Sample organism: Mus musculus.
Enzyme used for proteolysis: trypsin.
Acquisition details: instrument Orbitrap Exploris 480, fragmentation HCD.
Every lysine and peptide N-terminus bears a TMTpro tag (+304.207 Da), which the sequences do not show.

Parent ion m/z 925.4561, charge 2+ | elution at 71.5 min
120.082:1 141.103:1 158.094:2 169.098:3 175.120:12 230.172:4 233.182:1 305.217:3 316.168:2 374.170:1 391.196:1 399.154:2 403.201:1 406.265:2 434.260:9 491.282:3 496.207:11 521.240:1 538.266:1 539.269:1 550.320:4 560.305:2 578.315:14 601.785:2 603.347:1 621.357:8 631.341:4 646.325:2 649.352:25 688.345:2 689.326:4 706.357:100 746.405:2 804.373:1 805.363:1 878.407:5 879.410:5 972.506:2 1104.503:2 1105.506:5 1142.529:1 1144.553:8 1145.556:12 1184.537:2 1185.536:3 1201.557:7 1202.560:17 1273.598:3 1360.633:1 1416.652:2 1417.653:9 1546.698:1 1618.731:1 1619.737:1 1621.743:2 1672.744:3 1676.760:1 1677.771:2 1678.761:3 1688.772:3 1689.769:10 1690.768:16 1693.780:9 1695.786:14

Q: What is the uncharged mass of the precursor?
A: 1848.898 Da, from (m/z − 1.00728) × 2.

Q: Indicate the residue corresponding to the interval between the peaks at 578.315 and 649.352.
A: The residue mass of alanine (A) is 71.037, which matches the gap of 71.037.

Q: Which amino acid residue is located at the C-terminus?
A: Residue: arginine (R).

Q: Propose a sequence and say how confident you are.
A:
#1 EGSAPPEGDPAFSER [0.99]

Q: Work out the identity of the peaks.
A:
120.082  immonium F
141.103  internal AP-CO
158.094  y1-NH3+
169.098  internal AP
175.120  y1+
305.217  tag ion
316.168  internal PAF
374.170  y3-NH3+
391.196  y3+
399.154  internal PEGD
403.201  internal PAFS
406.265  a1+
434.260  b1+
491.282  b2+
496.207  internal PPEGD
521.240  y4-NH3+
538.266  y4+
550.320  a3+
560.305  b3-H2O+
578.315  b3+
621.357  a4+
631.341  b4-H2O+
649.352  b4+
688.345  y6-H2O+
689.326  y6-NH3+
706.357  y6+
746.405  b5+
878.407  y8+
879.410  y8+ M+1
972.506  b7+
1104.503  y10+
1144.553  b9+
1184.537  y11-NH3+
1201.557  y11+
1416.652  y14+

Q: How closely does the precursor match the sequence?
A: Theory gives m/z 925.4480; the error is then +8.7 ppm.

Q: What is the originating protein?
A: Capping protein inhibiting regulator of actin like (Cracdl, E9Q3M9), residues 420 to 434.

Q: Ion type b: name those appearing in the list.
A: b1, b2, b3, b4, b5, b7 and b9.